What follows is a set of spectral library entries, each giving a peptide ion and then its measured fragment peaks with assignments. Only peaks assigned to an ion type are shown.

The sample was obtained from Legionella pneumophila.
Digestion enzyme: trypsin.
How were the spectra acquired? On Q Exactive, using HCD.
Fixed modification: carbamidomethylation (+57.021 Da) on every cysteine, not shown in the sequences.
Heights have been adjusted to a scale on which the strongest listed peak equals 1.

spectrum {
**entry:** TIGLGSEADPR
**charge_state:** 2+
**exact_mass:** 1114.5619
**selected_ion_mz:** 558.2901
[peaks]
[143.12, 0.08] <int. IG-CO>
[171.11, 0.04] <int. IG>
[175.12, 0.07] <y1>
[187.14, 0.70] <a2>
[215.14, 0.17] <b2>
[255.15, 0.02] <y2-NH3>
[258.15, 0.06] <int. LGS>
[272.16, 0.16] <b3>
[272.17, 1.00] <y2>
[674.31, 0.03] <y6>
[731.33, 0.17] <y7>
[901.44, 0.29] <y9>
}
Conf.: 0.99

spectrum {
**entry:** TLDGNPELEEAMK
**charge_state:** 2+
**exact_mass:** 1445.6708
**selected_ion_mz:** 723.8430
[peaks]
[129.10, 0.07] <y1-H2O>
[147.11, 0.05] <y1>
[173.06, 0.03] <int. DG>
[187.14, 1.00] <a2>
[215.14, 0.33] <b2>
[227.10, 0.05] <int. PE>
[278.15, 0.03] <y2>
[287.10, 0.06] <int. DGN>
[312.15, 0.03] <b3-H2O>
[330.17, 0.13] <b3>
[340.19, 0.05] <int. PEL>
[349.19, 0.05] <y3>
[369.18, 0.03] <b4-H2O>
[469.23, 0.06] <int. PELE>
[473.73, 0.05] <y8²⁺>
[478.23, 0.10] <y4>
[483.22, 0.05] <b5-H2O>
[484.20, 0.04] <b5-NH3>
[501.23, 0.05] <b5>
[598.27, 0.03] <int. PELEE>
[607.28, 0.08] <y5>
[669.31, 0.08] <int. PELEEA>
[720.36, 0.09] <y6>
[849.40, 0.04] <y7>
[946.45, 0.76] <y8>
[1060.50, 0.05] <y9>
[1117.52, 0.12] <y10>
[1232.55, 0.33] <y11>
}
Conf.: 0.99

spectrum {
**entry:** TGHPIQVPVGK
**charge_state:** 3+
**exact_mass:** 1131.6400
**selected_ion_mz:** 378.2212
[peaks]
[101.07, 0.28] <imm. Q>
[110.07, 0.19] <imm. H>
[129.10, 0.26] <y1-H2O>
[130.09, 0.05] <y1-NH3>
[147.11, 0.13] <y1>
[169.13, 0.36] <int. VP-CO>
[183.15, 0.12] <int. PI-CO>
[186.12, 0.17] <y2-H2O>
[187.11, 0.05] <y2-NH3>
[195.09, 0.13] <int. GH>
[197.13, 0.22] <int. VP>
[200.63, 0.24] <y4²⁺>
[204.13, 0.78] <y2>
[211.14, 0.04] <int. PI>
[235.12, 0.04] <int. HP>
[253.64, 0.03] <b5²⁺>
[254.15, 0.10] <int. PVG>
[278.13, 0.06] <b3-H2O>
[296.14, 0.42] <b3>
[303.20, 0.27] <y3>
[308.66, 0.06] <b6-H2O²⁺>
[309.16, 0.03] <b6-NH3²⁺>
[317.67, 0.09] <b6²⁺>
[339.20, 0.17] <int. PIQ>
[348.20, 0.04] <int. HPI>
[382.25, 0.08] <y4-H2O>
[393.19, 0.05] <b4>
[400.26, 1.00] <y4>
[476.26, 0.03] <int. HPIQ>
[478.28, 0.08] <a5>
[488.26, 0.04] <b5-H2O>
[499.32, 0.10] <y5>
[506.27, 0.38] <b5>
[606.34, 0.08] <a6>
[610.36, 0.03] <y6-NH3>
[616.32, 0.05] <b6-H2O>
[634.33, 0.53] <b6>
[733.40, 0.05] <b7>
[837.52, 0.04] <y8>
}
Conf.: 0.99